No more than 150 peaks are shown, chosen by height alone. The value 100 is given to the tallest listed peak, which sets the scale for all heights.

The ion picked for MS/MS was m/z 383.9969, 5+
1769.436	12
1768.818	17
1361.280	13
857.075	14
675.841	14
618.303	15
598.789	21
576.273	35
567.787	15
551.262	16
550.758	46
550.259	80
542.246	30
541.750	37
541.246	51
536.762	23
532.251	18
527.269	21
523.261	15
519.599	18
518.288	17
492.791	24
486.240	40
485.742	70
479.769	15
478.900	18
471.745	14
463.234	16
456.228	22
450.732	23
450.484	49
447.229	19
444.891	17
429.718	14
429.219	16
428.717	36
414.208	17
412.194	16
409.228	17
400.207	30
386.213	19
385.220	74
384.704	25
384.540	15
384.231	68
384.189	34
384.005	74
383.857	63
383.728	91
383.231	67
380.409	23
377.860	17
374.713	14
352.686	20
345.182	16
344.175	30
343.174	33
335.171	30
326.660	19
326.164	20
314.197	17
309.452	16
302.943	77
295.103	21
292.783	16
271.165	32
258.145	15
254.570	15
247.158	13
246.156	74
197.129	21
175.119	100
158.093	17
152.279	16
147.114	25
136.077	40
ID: IRRDEEGNEIKESNAR (confidence 99%)
Modified residues: none | Calculated monoisotopic mass: 1914.9508 Da | Mass error: -1.4 ppm | Matched intensity: 36% | Cleavages seen: 11 of 15 | Protein match: RNA polymerase-associated protein LEO1 (LEO1, Q8WVC0) | Residues: 424-439 | Order not fixed by the main ion series: I1-D4
Peak identities: 158.09: y1-NH3, 175.12: y1, 246.16: y2, 247.16: y2+i, 258.15: internal KE, 271.17: b4^2, 343.17: y3-NH3, 352.69: y6^2, 400.21: b6^2, 409.23: y7^2, 428.72: b7^2, 429.22: y4-H2O, 447.23: y4, 485.74: b8^2, 486.24: b8^2+i, 519.60: b13^3, 541.25: b9-H2O^2, 541.75: b9-H2O^2+i, 550.26: b9^2, 550.76: b9^2+i, 551.26: b9^2+2i, 576.27: y5

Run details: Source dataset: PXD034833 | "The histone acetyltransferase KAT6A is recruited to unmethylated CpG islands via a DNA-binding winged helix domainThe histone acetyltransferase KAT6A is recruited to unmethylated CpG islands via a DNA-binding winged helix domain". Organism(s): Homo sapiens. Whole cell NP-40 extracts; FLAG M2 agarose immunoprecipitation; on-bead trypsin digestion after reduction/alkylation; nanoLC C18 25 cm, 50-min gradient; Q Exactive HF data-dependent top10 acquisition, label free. The peptides come from proteins digested with trypsin. Instrument used: Q Exactive HF. Fragmentation used: HCD.